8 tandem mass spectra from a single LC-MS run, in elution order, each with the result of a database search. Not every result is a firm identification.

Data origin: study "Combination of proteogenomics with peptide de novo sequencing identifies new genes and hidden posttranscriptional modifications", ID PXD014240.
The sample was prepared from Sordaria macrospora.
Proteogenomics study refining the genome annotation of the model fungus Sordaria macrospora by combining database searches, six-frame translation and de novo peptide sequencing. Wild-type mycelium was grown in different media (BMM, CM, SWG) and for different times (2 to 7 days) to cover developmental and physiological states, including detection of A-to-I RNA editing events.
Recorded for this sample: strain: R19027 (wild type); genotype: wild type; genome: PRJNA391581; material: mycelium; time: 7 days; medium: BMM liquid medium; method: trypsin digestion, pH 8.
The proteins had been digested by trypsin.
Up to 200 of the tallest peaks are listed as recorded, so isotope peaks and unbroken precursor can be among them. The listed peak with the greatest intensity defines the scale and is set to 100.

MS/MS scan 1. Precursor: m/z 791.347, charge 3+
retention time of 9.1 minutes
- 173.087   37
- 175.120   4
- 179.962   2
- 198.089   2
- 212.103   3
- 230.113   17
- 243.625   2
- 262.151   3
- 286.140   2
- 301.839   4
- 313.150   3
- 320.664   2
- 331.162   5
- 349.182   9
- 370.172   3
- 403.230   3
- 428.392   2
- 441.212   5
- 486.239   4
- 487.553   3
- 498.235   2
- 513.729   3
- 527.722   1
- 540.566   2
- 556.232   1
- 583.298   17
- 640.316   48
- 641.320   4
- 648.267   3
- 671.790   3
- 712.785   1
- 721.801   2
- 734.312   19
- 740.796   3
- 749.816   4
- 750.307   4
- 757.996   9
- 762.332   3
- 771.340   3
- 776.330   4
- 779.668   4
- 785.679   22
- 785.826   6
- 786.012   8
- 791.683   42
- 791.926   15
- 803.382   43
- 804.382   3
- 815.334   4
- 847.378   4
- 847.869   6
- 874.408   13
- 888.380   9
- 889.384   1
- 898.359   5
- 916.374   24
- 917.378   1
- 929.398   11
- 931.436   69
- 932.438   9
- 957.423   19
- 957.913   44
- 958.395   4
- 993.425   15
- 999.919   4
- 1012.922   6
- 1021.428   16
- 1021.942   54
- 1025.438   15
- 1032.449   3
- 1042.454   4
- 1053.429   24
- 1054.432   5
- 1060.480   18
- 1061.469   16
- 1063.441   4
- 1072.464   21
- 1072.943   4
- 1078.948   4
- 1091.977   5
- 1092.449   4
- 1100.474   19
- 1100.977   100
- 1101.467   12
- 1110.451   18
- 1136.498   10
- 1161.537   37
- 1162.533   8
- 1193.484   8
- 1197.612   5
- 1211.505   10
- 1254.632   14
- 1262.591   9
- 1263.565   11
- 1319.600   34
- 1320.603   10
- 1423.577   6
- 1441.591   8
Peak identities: none made
Suggested sequence: unknown
Precursor neutral mass: 2371.019 Da

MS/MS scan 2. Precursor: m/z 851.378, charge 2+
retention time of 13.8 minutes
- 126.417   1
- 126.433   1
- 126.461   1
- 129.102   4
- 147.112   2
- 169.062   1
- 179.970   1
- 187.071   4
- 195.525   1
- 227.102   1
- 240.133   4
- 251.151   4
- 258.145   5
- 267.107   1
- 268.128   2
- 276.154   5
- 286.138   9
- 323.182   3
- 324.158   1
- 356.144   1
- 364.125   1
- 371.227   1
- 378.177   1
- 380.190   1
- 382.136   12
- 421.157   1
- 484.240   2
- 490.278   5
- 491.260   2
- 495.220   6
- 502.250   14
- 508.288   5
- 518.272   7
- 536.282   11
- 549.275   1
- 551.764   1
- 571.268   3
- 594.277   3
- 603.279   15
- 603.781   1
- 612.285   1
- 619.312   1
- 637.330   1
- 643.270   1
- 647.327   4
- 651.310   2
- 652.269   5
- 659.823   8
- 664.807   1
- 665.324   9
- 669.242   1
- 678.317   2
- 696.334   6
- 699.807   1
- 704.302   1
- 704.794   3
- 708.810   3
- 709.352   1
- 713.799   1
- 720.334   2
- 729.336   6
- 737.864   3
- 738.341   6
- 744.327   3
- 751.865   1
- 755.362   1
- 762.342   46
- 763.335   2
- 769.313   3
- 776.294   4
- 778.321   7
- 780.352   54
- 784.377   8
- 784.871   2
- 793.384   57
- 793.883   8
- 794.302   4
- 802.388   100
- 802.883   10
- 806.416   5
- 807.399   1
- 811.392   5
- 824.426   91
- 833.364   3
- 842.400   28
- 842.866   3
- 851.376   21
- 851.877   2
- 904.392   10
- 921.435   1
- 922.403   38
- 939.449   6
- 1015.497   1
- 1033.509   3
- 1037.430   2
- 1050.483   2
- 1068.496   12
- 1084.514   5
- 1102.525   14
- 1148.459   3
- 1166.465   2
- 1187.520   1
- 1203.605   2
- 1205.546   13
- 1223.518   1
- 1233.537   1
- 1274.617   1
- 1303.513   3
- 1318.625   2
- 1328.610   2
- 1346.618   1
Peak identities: 147.11 [y1 +K]; 276.15 [y2 +E]; 502.25 [y4 +PE]; 669.24 [y5 +S[Phospho]]; 922.40 [y7 +PR]; 1037.43 [y8 +D]; 1166.47 [y9 +E]; 1303.51 [y10 +H]; 652.27 [y10^2+]; 708.81 [y11^2+ +L]; 187.07 [b2 +EG]; 286.14 [b3 +V]; 536.28 [b5 +LH]; 665.32 [b6 +E]; 780.35 [b7 +D]; 1033.51 [b9 +PR]; 713.80 [b12^2+ +S[Phospho]PE]; 778.32 [b13^2+ +E]; 129.10 [y1-H2O]; 484.24 [y4-H2O]; 571.27 [y5-H3PO4]; 824.43 [y7-H3PO4]; 904.39 [y7-H2O]; 939.45 [y8-H3PO4]; 1068.50 [y9-H3PO4]; 1148.46 [y9-H2O]; 1205.55 [y10-H3PO4]; 603.28 [y10-H3PO4^2+]; 643.27 [y10-H2O^2+]; 1318.63 [y11-H3PO4]; 659.82 [y11-H3PO4^2+]; 699.81 [y11-H2O^2+]; 709.35 [y12-H3PO4^2+]; 737.86 [y13-H3PO4^2+]; 169.06 [b2-H2O]; 268.13 [b3-H2O]; 518.27 [b5-H2O]; 762.34 [b7-H2O]; 1015.50 [b9-H2O]; 1102.53 [b10-H3PO4]; 551.76 [b10-H3PO4^2+]; 1328.61 [b12-H3PO4]; 664.81 [b12-H3PO4^2+]; 704.79 [b12-H2O^2+]; 729.34 [b13-H3PO4^2+]; 769.31 [b13-H2O^2+]; 258.15 [a3]; 508.29 [a5]; 637.33 [a6]; 802.39 [p-H3PO4^2+]; 842.87 [p-NH3^2+]; 851.38 [p^2+]; 227.10 [int PE]; 251.15 [int LH]; 267.11 [int HE]; 356.14 [int PEE]; 364.13 [int HED-H2O]; 380.19 [int LHE]; 382.14 [int HED]; 421.16 [int PRS[Phospho]]; 495.22 [int LHED]; 776.29 [int PRS[Phospho]PEE]; 603.78 [y10-H3PO4^2+ isotope]; 802.88 [p-H3PO4^2+ isotope]; 851.88 [p^2+ isotope]
Suggested sequence: EGVLHEDPRS[Phospho]PEEK
Certainty: 98%
Chemical formula: C68H109N20O29P; Backbone bonds with an ion: 10 of 13; Taxon: Sordaria macrospora; Precursor neutral mass: 1700.741 Da; Residues whose order the peaks leave open: E1-G2, P8-R9, P11-E12

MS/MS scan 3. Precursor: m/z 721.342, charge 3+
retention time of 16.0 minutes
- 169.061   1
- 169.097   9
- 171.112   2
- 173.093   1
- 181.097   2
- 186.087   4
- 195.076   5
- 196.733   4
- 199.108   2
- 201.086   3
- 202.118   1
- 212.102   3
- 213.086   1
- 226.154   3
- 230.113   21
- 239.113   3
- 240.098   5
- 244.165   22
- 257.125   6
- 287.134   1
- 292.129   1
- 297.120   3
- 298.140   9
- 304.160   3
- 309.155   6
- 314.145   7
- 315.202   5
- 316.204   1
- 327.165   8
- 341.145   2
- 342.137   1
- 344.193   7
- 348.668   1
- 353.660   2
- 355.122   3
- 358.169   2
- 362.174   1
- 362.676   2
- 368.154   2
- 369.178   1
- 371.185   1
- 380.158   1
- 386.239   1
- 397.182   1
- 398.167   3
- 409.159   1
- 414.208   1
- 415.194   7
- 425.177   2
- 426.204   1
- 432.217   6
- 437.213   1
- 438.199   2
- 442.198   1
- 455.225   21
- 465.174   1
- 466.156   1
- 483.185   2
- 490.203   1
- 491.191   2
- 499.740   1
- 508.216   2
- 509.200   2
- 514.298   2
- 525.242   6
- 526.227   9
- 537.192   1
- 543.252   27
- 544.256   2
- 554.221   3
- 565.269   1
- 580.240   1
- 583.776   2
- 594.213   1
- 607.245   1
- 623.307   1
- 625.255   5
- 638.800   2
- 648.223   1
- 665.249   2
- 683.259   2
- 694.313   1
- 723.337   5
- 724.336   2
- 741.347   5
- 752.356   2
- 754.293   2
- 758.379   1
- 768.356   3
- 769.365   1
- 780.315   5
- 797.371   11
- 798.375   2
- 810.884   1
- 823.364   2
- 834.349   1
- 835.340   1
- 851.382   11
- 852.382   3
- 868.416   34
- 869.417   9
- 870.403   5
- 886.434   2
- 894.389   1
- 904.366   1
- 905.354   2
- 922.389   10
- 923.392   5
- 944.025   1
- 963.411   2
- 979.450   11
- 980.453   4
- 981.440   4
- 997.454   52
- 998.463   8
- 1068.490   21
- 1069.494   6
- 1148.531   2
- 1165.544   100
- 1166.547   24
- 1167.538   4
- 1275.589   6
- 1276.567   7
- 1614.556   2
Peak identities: 244.17 [y2 +PK]; 315.20 [y3 +A]; 386.24 [y4 +A]; 514.30 [y5 +Q]; 797.37 [y8 +N[Ammonia-loss]GE]; 868.42 [y9 +A]; 1068.49 [y11 +AE]; 230.11 [b2 +TQ]; 287.13 [b3 +G]; 415.19 [b4 +Q]; 543.25 [b5 +Q]; 741.35 [b7 +PT]; 997.45 [b9 +QQ]; 1165.54 [b11 +PA]; 226.15 [y2-H2O]; 851.38 [y9-NH3]; 426.20 [y9-NH3^2+]; 1275.59 [y13-H2O]; 638.80 [y13-NH3^2+]; 212.10 [b2-H2O]; 213.09 [b2-NH3]; 397.18 [b4-H2O]; 398.17 [b4-NH3]; 525.24 [b5-H2O]; 526.23 [b5-NH3]; 723.34 [b7-H2O]; 979.45 [b9-H2O]; 1148.53 [b11-NH3]; 202.12 [a2]; 169.06 [int AN[Ammonia-loss]]; 169.10 [int PA]; 171.11 [int PT-CO]; 173.09 [int AE-CO]; 181.10 [int PT-H2O]; 186.09 [int QG]; 199.11 [int PT]; 201.09 [int AE]; 257.13 [int QQ]; 298.14 [int PAE]; 309.16 [int QPT-H2O]; 314.15 [int QGQ]; 327.17 [int QPT]; 355.12 [int EAN[Ammonia-loss]G]; 358.17 [int TQQ]; 369.18 [int PAEA]; 455.23 [int QQPT]; 316.20 [y3 isotope]; 544.26 [b5 isotope]; 724.34 [b7-H2O isotope]; 798.38 [y8 isotope]; 852.38 [y9-NH3 isotope]; 869.42 [y9 isotope]; 980.45 [b9-H2O isotope]; 998.46 [b9 isotope]; 1069.49 [y11 isotope]; 1166.55 [b11 isotope]
Suggested sequence: TQGQQPTQQPAEAN[Ammonia-loss]GEQAAPK
Certainty: 70%
Other candidates: none of these (confidence 30%)
Precursor neutral mass: 2161.004 Da

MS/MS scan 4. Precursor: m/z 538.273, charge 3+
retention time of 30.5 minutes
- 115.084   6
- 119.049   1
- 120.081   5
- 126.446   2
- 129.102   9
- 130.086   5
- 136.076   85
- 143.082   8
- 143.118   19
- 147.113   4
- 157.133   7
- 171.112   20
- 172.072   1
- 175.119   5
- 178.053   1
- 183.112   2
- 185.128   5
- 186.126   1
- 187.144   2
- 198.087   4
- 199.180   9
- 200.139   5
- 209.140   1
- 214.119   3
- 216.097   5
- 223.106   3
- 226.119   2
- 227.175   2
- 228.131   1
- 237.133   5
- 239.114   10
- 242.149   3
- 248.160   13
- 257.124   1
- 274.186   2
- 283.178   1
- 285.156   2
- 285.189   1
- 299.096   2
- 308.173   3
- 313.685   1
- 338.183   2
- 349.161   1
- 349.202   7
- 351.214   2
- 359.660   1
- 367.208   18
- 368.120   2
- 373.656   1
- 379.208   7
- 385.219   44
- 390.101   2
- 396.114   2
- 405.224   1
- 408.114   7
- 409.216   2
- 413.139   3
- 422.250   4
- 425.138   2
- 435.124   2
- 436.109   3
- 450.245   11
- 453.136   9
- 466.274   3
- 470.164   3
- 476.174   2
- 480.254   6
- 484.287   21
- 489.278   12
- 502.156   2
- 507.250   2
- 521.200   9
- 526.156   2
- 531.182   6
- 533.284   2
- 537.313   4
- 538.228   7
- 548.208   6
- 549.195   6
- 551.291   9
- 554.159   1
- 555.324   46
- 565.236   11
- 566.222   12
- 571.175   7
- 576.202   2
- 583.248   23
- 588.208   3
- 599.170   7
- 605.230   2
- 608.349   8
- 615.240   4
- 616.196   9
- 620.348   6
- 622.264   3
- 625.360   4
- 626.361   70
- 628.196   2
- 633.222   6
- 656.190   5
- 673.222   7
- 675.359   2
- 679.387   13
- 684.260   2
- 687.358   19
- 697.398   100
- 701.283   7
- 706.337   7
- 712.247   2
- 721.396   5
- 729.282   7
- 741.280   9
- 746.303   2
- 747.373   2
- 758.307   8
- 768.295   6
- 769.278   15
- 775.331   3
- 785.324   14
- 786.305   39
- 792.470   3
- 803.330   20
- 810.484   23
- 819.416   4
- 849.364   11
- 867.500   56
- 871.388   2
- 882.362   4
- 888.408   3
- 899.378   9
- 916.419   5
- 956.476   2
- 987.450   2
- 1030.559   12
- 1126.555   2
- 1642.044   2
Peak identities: 147.11 [y1 +K]; 248.16 [y2 +T]; 385.22 [y3 +H]; 484.29 [y4 +V]; 555.32 [y5 +A]; 626.36 [y6 +A]; 313.69 [y6^2+]; 697.40 [y7 +A]; 349.20 [y7^2+]; 810.48 [y8 +L]; 867.50 [y9 +G]; 1030.56 [y10 +Y]; 171.11 [b2 +LG]; 285.16 [b3 +N]; 583.25 [b6 +D[Dehydrated]SN]; 746.30 [b7 +Y]; 803.33 [b8 +G]; 916.42 [b9 +L]; 987.45 [b10 +A]; 129.10 [y1-H2O]; 130.09 [y1-NH3]; 367.21 [y3-H2O]; 466.27 [y4-H2O]; 608.35 [y6-H2O]; 679.39 [y7-H2O]; 792.47 [y8-H2O]; 565.24 [b6-H2O]; 566.22 [b6-NH3]; 729.28 [b7-NH3]; 785.32 [b8-H2O]; 786.31 [b8-NH3]; 143.12 [a2]; 775.33 [a8]; 143.08 [int AA]; 157.13 [int LA-CO]; 172.07 [int GN]; 185.13 [int LA]; 209.14 [int VH-CO]; 214.12 [int AAA]; 237.13 [int VH]; 239.11 [int HT]; 242.15 [int GLA]; 299.10 [int ND[Dehydrated]S]; 308.17 [int AVH]; 338.18 [int VHT]; 379.21 [int AAVH]; 409.22 [int AVHT]; 413.14 [int ND[Dehydrated]SN]; 136.08 [imm(Y)]
Suggested sequence: LGND[Dehydrated]SNYGLAAAVHTK
Certainty: 70%
Other candidates: LGNDS[Dehydrated]NYGLAAAVHTK (confidence 15%); none of these (confidence 15%)
The site of the modification is ambiguous.
Taxon: Sordaria macrospora; Precursor neutral mass: 1611.797 Da

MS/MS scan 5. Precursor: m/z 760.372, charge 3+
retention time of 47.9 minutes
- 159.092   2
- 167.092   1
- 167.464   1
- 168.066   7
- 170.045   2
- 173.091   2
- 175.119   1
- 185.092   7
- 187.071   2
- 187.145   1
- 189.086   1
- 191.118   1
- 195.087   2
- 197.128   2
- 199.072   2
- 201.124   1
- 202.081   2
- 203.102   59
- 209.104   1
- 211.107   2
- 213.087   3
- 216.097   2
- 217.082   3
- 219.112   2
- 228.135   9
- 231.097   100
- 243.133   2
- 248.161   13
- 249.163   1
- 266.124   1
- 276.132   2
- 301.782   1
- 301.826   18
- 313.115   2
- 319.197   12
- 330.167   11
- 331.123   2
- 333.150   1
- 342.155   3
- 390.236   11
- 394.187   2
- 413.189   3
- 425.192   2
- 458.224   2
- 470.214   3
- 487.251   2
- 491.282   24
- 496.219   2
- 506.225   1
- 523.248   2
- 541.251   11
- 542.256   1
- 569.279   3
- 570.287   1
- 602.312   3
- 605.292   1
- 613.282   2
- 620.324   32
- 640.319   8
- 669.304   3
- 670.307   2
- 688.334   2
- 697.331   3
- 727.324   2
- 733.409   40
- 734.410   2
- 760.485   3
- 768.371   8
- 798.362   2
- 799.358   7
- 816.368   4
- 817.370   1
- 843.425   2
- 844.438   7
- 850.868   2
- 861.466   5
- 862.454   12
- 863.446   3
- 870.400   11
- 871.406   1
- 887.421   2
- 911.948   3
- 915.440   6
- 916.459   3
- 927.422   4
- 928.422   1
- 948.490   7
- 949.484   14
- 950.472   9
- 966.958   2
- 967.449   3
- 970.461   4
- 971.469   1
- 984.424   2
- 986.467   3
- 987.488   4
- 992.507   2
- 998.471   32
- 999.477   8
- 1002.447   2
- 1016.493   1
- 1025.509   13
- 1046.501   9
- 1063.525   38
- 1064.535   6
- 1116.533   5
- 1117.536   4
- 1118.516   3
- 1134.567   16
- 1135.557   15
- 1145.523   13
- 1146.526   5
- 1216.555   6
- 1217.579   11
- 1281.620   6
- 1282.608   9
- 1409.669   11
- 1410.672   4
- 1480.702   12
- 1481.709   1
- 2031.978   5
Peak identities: 248.16 [y2 +TK]; 319.20 [y3 +A]; 390.24 [y4 +A]; 491.28 [y5 +T]; 620.32 [y6 +E]; 733.41 [y7 +L]; 862.45 [y8 +Q[Deamidated]]; 949.48 [y9 +S]; 1063.53 [y10 +N]; 1134.57 [y11 +A]; 1281.62 [y12 +F]; 1409.67 [y14 +GA]; 1480.70 [y15 +A]; 231.10 [b2 +TE]; 330.17 [b3 +V]; 458.22 [b4 +Q]; 605.29 [b5 +F]; 799.36 [b7 +GH]; 870.40 [b8 +A]; 927.42 [b9 +G]; 998.47 [b10 +A]; 1145.52 [b11 +F]; 1216.56 [b12 +A]; 2031.98 [b20]; 1016.49 [b20^2+]; 602.31 [y6-H2O]; 844.44 [y8-H2O]; 1046.50 [y10-NH3]; 1116.53 [y11-H2O]; 966.96 [y19-NH3^2+]; 213.09 [b2-H2O]; 203.10 [a2]; 1117.54 [a11]; 167.09 [int GH-CO]; 173.09 [int TA]; 189.09 [int SQ[Deamidated]-CO]; 191.12 [int AF-CO]; 195.09 [int GH]; 199.07 [int SQ[Deamidated]-H2O]; 202.08 [int NS]; 209.10 [int HA]; 217.08 [int SQ[Deamidated]]; 219.11 [int AF]; 228.14 [int VQ]; 243.13 [int Q[Deamidated]L]; 266.12 [int GHA]; 276.13 [int QF]; 313.12 [int NSQ[Deamidated]-H2O]; 331.12 [int NSQ[Deamidated]]; 342.16 [int FGH]; 470.21 [int QFGH]; 249.16 [y2 isotope]; 734.41 [y7 isotope]; 871.41 [b8 isotope]; 928.42 [b9 isotope]; 999.48 [b10 isotope]; 1064.54 [y10 isotope]; 1146.53 [b11 isotope]; 1410.67 [y14 isotope]; 1481.71 [y15 isotope]
Suggested sequence: TEVQFGHAGAFANSQ[Deamidated]LETAATK
Certainty: 60%
Other candidates: TEVQFGHAGAFAN[Deamidated]SQLETAATK (confidence 35%)
The site of the modification is ambiguous.
Taxon: Sordaria macrospora; Precursor neutral mass: 2278.094 Da

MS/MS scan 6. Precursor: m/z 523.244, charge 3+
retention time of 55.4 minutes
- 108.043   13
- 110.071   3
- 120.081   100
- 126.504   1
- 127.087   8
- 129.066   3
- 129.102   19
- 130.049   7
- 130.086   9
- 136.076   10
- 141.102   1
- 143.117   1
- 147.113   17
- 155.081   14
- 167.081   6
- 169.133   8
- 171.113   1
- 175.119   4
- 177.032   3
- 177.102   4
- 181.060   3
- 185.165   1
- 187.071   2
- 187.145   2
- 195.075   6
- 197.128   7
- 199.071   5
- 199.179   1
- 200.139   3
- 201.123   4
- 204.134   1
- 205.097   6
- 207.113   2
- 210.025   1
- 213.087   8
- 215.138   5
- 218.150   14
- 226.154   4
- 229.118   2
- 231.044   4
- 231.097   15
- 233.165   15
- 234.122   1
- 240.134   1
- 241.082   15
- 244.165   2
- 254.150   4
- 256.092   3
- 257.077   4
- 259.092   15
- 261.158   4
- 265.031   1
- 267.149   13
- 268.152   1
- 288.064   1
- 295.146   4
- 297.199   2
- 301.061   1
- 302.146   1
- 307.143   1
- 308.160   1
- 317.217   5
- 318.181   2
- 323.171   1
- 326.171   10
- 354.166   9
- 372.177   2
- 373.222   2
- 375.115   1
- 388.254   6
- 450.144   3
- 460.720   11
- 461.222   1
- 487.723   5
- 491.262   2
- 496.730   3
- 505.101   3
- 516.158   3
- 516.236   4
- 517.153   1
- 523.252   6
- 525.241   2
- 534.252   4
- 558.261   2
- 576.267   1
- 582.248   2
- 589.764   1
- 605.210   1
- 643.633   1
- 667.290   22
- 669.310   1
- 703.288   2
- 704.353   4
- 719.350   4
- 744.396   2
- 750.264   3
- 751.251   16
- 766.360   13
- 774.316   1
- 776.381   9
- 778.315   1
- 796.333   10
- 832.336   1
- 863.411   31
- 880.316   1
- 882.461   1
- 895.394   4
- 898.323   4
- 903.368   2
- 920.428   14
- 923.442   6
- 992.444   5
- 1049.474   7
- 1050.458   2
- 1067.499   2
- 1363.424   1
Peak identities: 147.11 [y1 +K]; 218.15 [y2 +A]; 317.22 [y3 +V]; 388.25 [y4 +A]; 796.33 [y5 +C[Glutathione]]; 895.39 [y6 +V]; 496.73 [y7^2+ +P]; 1049.47 [y8 +G]; 525.24 [y8^2+]; 259.09 [b2 +EE]; 372.18 [b3 +I]; 576.27 [b5 +FG]; 129.10 [y1-H2O]; 130.09 [y1-NH3]; 200.14 [y2-H2O]; 201.12 [y2-NH3]; 241.08 [b2-H2O]; 354.17 [b3-H2O]; 558.26 [b5-H2O]; 231.10 [a2]; 254.15 [int GPV]; 318.18 [int IFG]; 120.08 [imm(F)]
Suggested sequence: EEIFGPVC[Glutathione]AVAK
Certainty: 90%
Chemical formula: C67H106N16O23S2; Backbone bonds with an ion: 10 of 11; Taxon: Sordaria macrospora; Precursor neutral mass: 1566.710 Da; Residues whose order the peaks leave open: none

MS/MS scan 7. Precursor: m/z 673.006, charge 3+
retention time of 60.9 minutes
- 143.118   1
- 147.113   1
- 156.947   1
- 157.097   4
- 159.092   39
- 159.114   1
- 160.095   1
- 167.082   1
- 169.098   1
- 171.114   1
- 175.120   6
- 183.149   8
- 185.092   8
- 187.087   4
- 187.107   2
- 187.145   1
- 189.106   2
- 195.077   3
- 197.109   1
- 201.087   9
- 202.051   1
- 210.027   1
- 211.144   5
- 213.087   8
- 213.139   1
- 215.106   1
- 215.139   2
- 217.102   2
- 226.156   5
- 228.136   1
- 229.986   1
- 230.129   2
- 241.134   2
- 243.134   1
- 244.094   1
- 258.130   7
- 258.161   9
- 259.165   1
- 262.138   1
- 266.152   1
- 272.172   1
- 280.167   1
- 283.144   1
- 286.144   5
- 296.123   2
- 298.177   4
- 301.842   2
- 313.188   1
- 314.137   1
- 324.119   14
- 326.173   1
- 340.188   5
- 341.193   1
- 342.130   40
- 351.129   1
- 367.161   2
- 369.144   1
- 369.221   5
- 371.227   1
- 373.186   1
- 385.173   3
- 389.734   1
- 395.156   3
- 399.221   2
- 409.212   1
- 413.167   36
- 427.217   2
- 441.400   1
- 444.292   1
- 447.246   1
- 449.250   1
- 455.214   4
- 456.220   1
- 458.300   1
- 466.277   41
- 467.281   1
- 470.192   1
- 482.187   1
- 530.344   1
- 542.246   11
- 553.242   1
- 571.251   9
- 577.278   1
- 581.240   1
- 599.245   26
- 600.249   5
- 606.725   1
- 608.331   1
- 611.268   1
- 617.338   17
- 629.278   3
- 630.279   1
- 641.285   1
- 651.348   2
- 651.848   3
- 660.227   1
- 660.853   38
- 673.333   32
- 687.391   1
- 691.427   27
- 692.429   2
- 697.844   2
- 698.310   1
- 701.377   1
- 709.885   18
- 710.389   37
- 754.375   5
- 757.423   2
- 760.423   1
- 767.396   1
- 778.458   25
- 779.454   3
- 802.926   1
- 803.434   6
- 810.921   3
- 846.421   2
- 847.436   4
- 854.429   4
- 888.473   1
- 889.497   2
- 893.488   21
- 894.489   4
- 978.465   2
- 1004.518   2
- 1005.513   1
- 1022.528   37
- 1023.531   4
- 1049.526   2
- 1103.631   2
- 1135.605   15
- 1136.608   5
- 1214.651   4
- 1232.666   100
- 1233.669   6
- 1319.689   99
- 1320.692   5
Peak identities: 175.12 [y1 +R]; 272.17 [y2 +P]; 369.22 [y3 +P]; 466.28 [y4 +P]; 691.43 [y6 +PK]; 778.46 [y7 +S]; 389.73 [y7^2+]; 893.49 [y8 +D]; 447.25 [y8^2+]; 1022.53 [y9 +E]; 1135.61 [y10 +I]; 1232.67 [y11 +P]; 1319.69 [y12 +S]; 709.89 [y13^2+ +V]; 802.93 [y14^2+ +W]; 213.09 [b2 +[Glu->pyro-Glu]-ET]; 342.13 [b3 +E]; 413.17 [b4 +A]; 599.25 [b5 +W]; 698.31 [b6 +V]; 449.25 [y4-NH3]; 1004.52 [y9-H2O]; 1214.65 [y11-H2O]; 651.35 [y12-H2O^2+]; 701.38 [y13-NH3^2+]; 195.08 [b2-H2O]; 324.12 [b3-H2O]; 395.16 [b4-H2O]; 581.24 [b5-H2O]; 185.09 [a2]; 314.14 [a3]; 385.17 [a4]; 571.25 [a5]; 159.11 [int VS-CO]; 169.10 [int VS-H2O]; 183.15 [int PI-CO]; 187.11 [int VS]; 201.09 [int EA]; 211.14 [int PI]; 215.14 [int IE-CO]; 226.16 [int PK]; 243.13 [int IE]; 280.17 [int SPI-H2O]; 298.18 [int SPI]; 313.19 [int SPK]; 340.19 [int PIE]; 373.19 [int WVS]; 427.22 [int SPIE]; 455.21 [int PIED]; 542.25 [int PIEDS]; 159.09 [imm(W)]; 160.10 [imm(W) isotope]; 341.19 [int PIE isotope]; 456.22 [int PIED isotope]; 467.28 [y4 isotope]; 600.25 [b5 isotope]; 692.43 [y6 isotope]; 894.49 [y8 isotope]; 1005.51 [y9-H2O isotope]; 1023.53 [y9 isotope]; 1136.61 [y10 isotope]; 1233.67 [y11 isotope]; 1320.69 [y12 isotope]
Suggested sequence: [Glu->pyro-Glu]-ETEAWVSPIEDSPKPPPR
Certainty: 75%
Other candidates: none of these (confidence 25%)
Precursor neutral mass: 2015.996 Da

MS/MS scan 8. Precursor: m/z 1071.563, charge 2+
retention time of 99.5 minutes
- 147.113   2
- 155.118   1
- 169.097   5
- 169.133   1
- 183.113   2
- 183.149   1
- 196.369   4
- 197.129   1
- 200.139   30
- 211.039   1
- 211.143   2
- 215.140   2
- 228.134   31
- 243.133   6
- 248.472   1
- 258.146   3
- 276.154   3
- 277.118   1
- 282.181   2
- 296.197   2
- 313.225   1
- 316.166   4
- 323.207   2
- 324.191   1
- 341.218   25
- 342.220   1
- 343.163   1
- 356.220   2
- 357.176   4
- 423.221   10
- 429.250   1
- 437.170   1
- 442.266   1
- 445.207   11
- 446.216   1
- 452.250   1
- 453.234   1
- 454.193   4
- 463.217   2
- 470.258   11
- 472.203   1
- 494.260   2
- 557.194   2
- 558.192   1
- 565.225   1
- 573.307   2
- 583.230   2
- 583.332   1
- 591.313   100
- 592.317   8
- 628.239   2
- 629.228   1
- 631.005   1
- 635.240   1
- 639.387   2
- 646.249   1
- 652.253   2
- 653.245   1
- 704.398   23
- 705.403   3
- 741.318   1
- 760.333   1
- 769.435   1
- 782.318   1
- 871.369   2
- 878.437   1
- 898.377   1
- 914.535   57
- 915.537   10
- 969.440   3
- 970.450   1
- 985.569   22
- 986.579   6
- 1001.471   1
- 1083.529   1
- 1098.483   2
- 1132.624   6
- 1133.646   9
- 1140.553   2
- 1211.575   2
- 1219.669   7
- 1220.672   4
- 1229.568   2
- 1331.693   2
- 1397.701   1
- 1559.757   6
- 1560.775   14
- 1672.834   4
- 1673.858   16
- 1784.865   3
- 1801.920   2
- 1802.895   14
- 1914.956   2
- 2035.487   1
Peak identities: 147.11 [y1 +K]; 276.15 [y2 +E]; 423.22 [y3 +F]; 494.26 [y4 +A]; 591.31 [y5 +P]; 704.40 [y6 +L]; 914.54 [y8 +PI]; 985.57 [y9 +A]; 1132.62 [y10 +F]; 1219.67 [y11 +S]; 1559.76 [y14 +D[Dehydrated]DQ]; 1672.83 [y15 +L]; 1801.92 [y16 +E]; 1914.96 [y17 +I]; 228.13 [b2 +NL]; 341.22 [b3 +I]; 470.26 [b4 +E]; 258.15 [y2-H2O]; 573.31 [y5-H2O]; 1784.87 [y16-NH3]; 323.21 [b3-H2O]; 324.19 [b3-NH3]; 452.25 [b4-H2O]; 453.23 [b4-NH3]; 200.14 [a2]; 313.23 [a3]; 442.27 [a4]; 169.10 [int AP]; 183.15 [int PI-CO]; 211.14 [int PI]; 215.14 [int IE-CO]; 243.13 [int IE]; 277.12 [int FE]; 282.18 [int API]; 316.17 [int FAP]; 356.22 [int LIE]; 429.25 [int FAPI]; 445.21 [int PAFE]; 454.19 [int LD[Dehydrated]DQ]; 639.39 [int PILPAF]; 342.22 [b3 isotope]; 592.32 [y5 isotope]; 705.40 [y6 isotope]; 915.54 [y8 isotope]; 986.58 [y9 isotope]; 1220.67 [y11 isotope]
Suggested sequence: NLIELD[Dehydrated]DQSFAPILPAFEK
Certainty: 45%
Other candidates: NLIELDD[Dehydrated]QSFAPILPAFEK (confidence 45%)
The site of the modification is ambiguous.
Taxon: Sordaria macrospora; Precursor neutral mass: 2141.111 Da